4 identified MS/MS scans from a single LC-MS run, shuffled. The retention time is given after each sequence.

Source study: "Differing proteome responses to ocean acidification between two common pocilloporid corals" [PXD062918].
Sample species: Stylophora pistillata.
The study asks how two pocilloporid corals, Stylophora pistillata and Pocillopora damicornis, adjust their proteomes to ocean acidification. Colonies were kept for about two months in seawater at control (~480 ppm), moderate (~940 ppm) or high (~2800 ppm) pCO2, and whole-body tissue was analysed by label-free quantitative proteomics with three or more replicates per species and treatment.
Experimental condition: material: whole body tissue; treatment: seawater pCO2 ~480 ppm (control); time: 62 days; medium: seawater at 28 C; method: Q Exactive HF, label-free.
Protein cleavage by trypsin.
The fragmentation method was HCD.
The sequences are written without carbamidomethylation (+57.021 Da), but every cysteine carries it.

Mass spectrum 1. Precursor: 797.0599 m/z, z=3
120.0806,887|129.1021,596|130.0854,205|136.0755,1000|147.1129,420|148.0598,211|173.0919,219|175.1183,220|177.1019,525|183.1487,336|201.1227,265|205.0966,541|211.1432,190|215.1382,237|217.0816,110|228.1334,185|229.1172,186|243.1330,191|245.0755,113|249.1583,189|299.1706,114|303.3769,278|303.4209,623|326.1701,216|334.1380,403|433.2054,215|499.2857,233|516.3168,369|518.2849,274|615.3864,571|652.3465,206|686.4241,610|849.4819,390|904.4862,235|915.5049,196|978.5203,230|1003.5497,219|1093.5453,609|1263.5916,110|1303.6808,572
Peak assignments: 147.1129: y1, 516.3168: y4, 615.3864: y5, 686.4241: y6, 849.4819: y7, 978.5203: y8, 1093.5453: y9, 1303.6808: y11, 652.3465: y11²⁺, 205.0966: b2, 334.1380: b3, 433.2054: b4, 129.1021: y1-H2O, 130.0854: y1-NH3, 499.2857: y4-NH3, 177.1019: a2, 183.1487: PI-CO internal, 201.1227: EV-CO internal, 211.1432: PI internal, 217.0816: DE-CO internal, 228.1334: VQ internal, 229.1172: EV internal, 245.0755: DE internal, 299.1706: AVQ internal, 326.1701: PID internal, 120.0806: imm F, 136.0755: imm Y
Top hit: GFEVLYM(+15.99)TEPIDEYAVQQLK
Estimated confidence: firm, 99%
tR = 71.1 min

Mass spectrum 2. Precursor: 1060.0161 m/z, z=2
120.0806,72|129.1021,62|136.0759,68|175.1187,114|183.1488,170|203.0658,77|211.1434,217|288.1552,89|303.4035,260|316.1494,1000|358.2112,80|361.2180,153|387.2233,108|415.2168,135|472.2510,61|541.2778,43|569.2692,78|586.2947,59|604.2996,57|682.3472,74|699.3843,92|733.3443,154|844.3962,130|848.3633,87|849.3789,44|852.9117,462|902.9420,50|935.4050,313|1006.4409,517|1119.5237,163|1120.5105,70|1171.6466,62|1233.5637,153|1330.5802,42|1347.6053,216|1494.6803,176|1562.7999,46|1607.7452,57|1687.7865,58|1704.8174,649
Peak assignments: 175.1187: y1, 361.2180: y3, 604.2996: y5, 733.3443: y6, 848.3633: y7, 935.4050: y8, 1006.4409: y9, 1119.5237: y10, 1233.5637: y11, 1347.6053: y12, 1494.6803: y13, 1607.7452: y14, 1704.8174: y15, 852.9117: y15²⁺, 203.0658: b2, 316.1494: b3, 415.2168: b4, 586.2947: y5-H2O, 1330.5802: y12-NH3, 1687.7865: y15-NH3, 844.3962: y15-NH3²⁺, 288.1552: a3, 387.2233: a4, 183.1488: PL-CO internal, 211.1434: PL internal, 358.2112: PLF internal, 472.2510: PLFN internal, 699.3843: PLFNNL internal, 120.0806: imm F
Top hit: SDLVPLFNNLASDEQDSVR
Estimated confidence: firm, 99%
tR = 70.8 min

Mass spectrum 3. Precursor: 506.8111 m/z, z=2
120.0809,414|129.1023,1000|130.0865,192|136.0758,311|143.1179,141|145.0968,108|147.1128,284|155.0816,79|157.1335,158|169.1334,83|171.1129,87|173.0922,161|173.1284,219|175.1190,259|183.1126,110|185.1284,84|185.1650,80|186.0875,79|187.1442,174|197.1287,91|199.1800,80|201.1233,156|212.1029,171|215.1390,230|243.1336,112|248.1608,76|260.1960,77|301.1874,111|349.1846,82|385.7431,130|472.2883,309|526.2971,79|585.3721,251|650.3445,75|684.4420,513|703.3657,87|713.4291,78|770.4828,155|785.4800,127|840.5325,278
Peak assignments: 175.1190: y1, 472.2883: y4, 585.3721: y5, 684.4420: y6, 840.5325: y8, 173.0922: b2, 155.0816: b2-H2O, 212.1029: b3-H2O, 145.0968: a2
Top hit: ATGVVLPLSR
Estimated confidence: firm, 99%
tR = 59.4 min

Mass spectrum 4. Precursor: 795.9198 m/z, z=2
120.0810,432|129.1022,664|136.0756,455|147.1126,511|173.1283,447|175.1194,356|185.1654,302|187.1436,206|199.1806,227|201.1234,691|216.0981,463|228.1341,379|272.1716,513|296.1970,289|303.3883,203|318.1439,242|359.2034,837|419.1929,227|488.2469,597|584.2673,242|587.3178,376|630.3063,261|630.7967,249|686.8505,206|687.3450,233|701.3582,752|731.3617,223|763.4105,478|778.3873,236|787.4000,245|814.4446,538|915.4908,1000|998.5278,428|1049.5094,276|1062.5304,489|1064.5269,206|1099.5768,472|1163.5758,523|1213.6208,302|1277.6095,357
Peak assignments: 175.1194: y1, 272.1716: y2, 359.2034: y3, 488.2469: y4, 587.3178: y5, 701.3582: y6, 814.4446: y7, 915.4908: y8, 1062.5304: y9, 1163.5758: y10, 1277.6095: y11, 201.1234: b2, 998.5278: y9-CH4SO, 1099.5768: y10-CH4SO, 1213.6208: y11-CH4SO, 630.3063: y11-H2O²⁺, 630.7967: y11-NH3²⁺, 686.8505: y12-H2O²⁺, 687.3450: y12-NH3²⁺, 296.1970: b3-H2O, 173.1283: a2, 787.4000: precursor-NH3²⁺, 216.0981: NT internal, 228.1341: LN internal
Top hit: ISLNTM(+15.99)TLNVESPR
Estimated confidence: good, 90%
tR = 55.4 min